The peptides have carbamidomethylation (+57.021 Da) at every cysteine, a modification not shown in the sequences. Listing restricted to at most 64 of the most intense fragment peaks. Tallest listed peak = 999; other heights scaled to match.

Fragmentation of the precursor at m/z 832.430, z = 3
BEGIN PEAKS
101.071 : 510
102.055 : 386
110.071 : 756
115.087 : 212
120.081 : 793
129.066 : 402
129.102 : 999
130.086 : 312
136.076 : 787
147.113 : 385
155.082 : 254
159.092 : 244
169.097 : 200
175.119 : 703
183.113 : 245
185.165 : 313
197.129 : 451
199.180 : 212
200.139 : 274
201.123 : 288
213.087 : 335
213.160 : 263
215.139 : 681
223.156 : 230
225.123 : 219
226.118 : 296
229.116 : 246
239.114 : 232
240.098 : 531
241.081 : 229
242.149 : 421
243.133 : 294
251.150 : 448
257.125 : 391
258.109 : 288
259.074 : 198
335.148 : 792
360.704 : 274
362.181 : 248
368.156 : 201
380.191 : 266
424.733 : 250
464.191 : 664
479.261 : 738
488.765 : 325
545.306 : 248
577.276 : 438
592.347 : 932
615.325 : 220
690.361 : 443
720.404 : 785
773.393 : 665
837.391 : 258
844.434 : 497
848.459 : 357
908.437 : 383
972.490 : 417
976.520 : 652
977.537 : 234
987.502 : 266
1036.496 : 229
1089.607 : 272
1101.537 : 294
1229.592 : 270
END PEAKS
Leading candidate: HLEVLQQQLLQEQAM(ox)LLECR
Probability correct: 0.99
PTMs: oxidation on M15 | Source protein: Mitogen-activated protein kinase kinase kinase kinase 4 (MAP4K4, O95819) | Protein positions: 478-497 | Observed mass: 2494.268 Da | Order not shown by the fragments: H1-L2, L10-E12
Assigned peaks: imm. Q 101.071 | imm. E 102.055 | imm. H 110.071 | y1 175.119 | internal VL-CO 185.165 | internal EV-CO 201.123 | internal VL 213.160 | internal LE-CO 215.139 | a2 223.156 | internal LE-H2O 225.123 | internal EV 229.116 | internal QE-H2O 240.098 | internal LQ 242.149 | internal LE 243.133 | b2 251.150 | internal QQ 257.125 | internal QE 258.109 | y2 335.148 | b6^2 360.704 | b3-H2O 362.181 | b3 380.191 | b7^2 424.733 | y3 464.191 | b4 479.261 | b8^2 488.765 | b9^2 545.306 | y4 577.276 | b5 592.347 | y5 690.361 | b6 720.404 | y6-CH4SO 773.393 | y6 837.391 | y7-CH4SO 844.434 | b7 848.459 | y7 908.437 | y8-CH4SO 972.490 | b8 976.520 | y8 1036.496 | b9 1089.607 | y9-CH4SO 1101.537 | y10-CH4SO 1229.592

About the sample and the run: Sample source (organism): Homo sapiens. Proteome profiling of primary human endothelial cells and fibroblasts stimulated with interleukin 1-beta, fractionated into secreted, cytoplasmic and nuclear proteins, to define cell type-specific inflammatory signatures. This dataset holds only the nuclear protein fraction of untreated (control) human umbilical vein endothelial cells. The sample: strain: primary human umbilical vein endothelial cells (HUVEC); material: cells; extract: nuclear protein fraction; treatment: untreated control; method: Q Exactive, data-dependent label-free. The peptides come from proteins digested with trypsin. Fragmentation type: HCD.